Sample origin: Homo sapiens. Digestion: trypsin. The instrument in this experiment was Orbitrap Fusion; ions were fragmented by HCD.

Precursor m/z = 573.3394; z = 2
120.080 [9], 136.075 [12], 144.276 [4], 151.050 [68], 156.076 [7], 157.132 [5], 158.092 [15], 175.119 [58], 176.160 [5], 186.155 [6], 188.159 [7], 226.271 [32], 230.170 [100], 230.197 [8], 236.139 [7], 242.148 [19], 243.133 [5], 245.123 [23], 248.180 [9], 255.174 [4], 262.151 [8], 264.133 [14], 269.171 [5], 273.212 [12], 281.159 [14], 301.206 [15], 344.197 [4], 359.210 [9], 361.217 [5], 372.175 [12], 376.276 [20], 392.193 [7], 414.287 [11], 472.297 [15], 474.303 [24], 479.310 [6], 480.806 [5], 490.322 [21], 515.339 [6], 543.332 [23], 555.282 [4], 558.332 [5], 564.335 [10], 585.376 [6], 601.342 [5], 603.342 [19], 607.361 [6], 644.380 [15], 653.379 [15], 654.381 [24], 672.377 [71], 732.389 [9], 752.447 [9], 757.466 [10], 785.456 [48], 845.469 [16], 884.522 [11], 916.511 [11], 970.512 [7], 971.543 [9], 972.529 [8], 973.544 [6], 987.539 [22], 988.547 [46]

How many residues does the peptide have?
The peptide is 8 residues long.

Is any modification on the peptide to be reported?
Yes. What should be reported: a TMT 6/10/11-plex tag on the N-terminus.

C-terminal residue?
Residue: arginine (R).

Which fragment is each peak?
158.092 [y1-NH3] | 175.119 [y1] | 230.170 [intact tag] | 245.123 [y2-NH3] | 262.151 [y2] | 273.212 [a1] | 301.206 [b1] | 344.197 [y3-NH3] | 361.217 [y3] | 372.175 [int(LEE)] | 414.287 [b2] | 474.303 [y4] | 515.339 [a3] | 543.332 [b3] | 564.335 [p-H2O++] | 603.342 [y5] | 644.380 [a4] | 672.377 [b4] | 732.389 [y6] | 757.466 [a5] | 785.456 [b5] | 845.469 [y7] | 884.522 [b6] | 971.543 [b7]

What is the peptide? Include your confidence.
[TMT6plex]-ALEELVSR
Chance of being right: 99%
Other candidates: none close

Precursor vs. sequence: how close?
We calculate m/z 573.3400, so the error is -1.1 ppm.

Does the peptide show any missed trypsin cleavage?
Count: 0.